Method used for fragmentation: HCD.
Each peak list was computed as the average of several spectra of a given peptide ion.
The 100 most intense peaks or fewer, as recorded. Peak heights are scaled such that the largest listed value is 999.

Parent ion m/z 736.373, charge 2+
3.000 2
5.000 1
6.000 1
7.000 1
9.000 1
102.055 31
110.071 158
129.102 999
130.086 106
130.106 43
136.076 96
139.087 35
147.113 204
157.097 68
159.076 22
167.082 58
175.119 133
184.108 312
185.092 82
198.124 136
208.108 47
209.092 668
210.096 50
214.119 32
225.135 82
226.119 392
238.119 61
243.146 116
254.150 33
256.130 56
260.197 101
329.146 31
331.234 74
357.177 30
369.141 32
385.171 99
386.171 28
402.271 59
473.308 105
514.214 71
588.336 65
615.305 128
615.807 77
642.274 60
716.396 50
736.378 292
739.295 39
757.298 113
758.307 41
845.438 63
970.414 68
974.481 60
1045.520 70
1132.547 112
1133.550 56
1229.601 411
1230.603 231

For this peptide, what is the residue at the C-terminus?
Lysine, symbol K.

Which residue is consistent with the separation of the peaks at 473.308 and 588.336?
The distance between the peaks is 115.028, which fits the residue mass of aspartate (D), 115.027.

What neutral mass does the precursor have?
That works out to 1470.731 Da: (m/z − 1.00728) × 2.

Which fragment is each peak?
129.102,y1-H2O
1229.601,y12
226.119,b2-NH3
736.378,p++
1230.603,y12 13C
147.113,y1
615.305,y12++
243.146,b2
1132.547,y11
130.086,y1-NH3
473.308,y5
260.197,y2
385.171,int(PSAE)
225.135,b2-H2O
615.807,y12++ 13C
331.234,y3
514.214,int(PSAEE)
1045.520,y10
588.336,y6
845.438,y8
238.119,int(PSA-H2O)
642.274,int(PSAEEQ)
974.481,y9
402.271,y4
256.130,int(PSA)
1133.550,y11 13C
716.396,y7
130.106,y1-H2O 13C
214.119,int(AAA)
102.055,imm(E)
329.146,int(DAAA)
386.171,int(QDAA)

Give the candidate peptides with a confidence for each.
NKPSAEEQDAAALK
Est. probability: 99%